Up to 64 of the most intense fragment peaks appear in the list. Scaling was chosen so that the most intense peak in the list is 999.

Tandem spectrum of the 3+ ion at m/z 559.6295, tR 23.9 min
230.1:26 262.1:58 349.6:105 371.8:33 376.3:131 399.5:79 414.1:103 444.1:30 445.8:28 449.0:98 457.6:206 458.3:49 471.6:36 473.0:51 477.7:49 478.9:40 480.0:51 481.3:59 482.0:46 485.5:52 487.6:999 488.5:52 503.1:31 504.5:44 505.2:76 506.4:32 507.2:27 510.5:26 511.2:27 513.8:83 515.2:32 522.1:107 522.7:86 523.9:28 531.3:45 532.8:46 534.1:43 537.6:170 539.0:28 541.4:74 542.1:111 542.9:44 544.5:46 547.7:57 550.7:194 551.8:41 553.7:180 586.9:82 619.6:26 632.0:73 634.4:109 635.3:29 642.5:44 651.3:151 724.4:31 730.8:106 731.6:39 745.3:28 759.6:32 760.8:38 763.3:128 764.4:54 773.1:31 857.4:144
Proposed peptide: TDPK[TMT6plex]NEEEEK[TMT6plex] [95%]
Modified residues: a TMT 6/10/11-plex tag on K4 and a TMT 6/10/11-plex tag on K10 | Formula: C65[13C]8H119N15[15N]2O27 | Precursor mass error: -0.2 ppm | Intensity explained: 47% | Bonds covered: 5 of 9 | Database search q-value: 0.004 | Source protein: DBIRD complex subunit ZNF326 (ZNF326, Q5BKZ1) | Position in protein: 274-283 | Species: Homo sapiens | Measured neutral mass: 1675.867 Da
Ions assigned:
| m/z | ion |
|---|---|
| 487.6 | y8(3+) |
| 457.6 | b6(2+) |
| 553.7 | parent-H2O(3+) |
| 651.3 | b9(2+) |
| 376.3 | y1 |
| 763.3 | y4 |
| 634.4 | y3 |
| 522.1 | b7(2+) |
| 730.8 | y8(2+) |
| 449.0 | b6-H2O(2+) |
| 586.9 | b8(2+) |
| 505.2 | y2 |
| 764.4 | y4 iso1 |
| 635.3 | y3 iso1 |

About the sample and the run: Organism(s): Homo sapiens. Protein cleavage by trypsin. The measurements used Orbitrap Fusion Lumos as the mass spectrometer and CID for fragmentation. Low-resolution MS/MS; allow 0.5 m/z on fragment masses.